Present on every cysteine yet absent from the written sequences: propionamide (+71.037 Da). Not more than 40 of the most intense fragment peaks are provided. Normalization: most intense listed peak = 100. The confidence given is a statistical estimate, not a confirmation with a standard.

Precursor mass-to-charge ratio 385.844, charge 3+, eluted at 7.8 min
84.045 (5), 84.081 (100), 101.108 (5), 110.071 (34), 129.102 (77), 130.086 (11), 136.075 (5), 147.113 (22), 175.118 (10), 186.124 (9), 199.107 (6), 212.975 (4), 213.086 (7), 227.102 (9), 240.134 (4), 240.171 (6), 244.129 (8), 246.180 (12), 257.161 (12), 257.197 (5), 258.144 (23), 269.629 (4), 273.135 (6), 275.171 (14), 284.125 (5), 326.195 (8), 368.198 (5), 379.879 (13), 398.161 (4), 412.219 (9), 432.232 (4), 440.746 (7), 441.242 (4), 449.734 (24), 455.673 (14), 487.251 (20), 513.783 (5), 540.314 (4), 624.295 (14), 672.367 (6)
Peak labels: 84.081 imm K-17, 101.108 imm K, 110.071 imm H, 129.102 y1-18, 130.086 y1-17, 136.075 imm Y, 147.113 y1, 246.180 y2, 273.135 a2, 398.161 b7(2+), 455.673 b8(2+)
Peptide: HYAGHNDDVK - very likely
Modifications: none | Calculated mass: 1154.5105 Da | Bond coverage: 3 of 9 | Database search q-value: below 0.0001 | Source protein: EMAP like 1 (EML1, A0AAA9U1F9) | Location: 286-295 | Species: Bos taurus | Measured neutral mass: 1154.510 Da | Order not shown by the fragments: H1-D7

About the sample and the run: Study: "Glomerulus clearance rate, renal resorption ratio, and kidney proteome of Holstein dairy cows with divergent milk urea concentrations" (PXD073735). The specimen is from Bos taurus. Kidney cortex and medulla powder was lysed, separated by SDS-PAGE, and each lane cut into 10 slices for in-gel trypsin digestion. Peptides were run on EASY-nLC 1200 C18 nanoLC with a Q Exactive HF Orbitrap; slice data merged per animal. Sample details: strain: German Holstein; material: kidney cortex and medulla; medium: total mixed ration, 15% crude protein. Peptides were generated by digestion with trypsin. The peptides were measured on Q Exactive HF.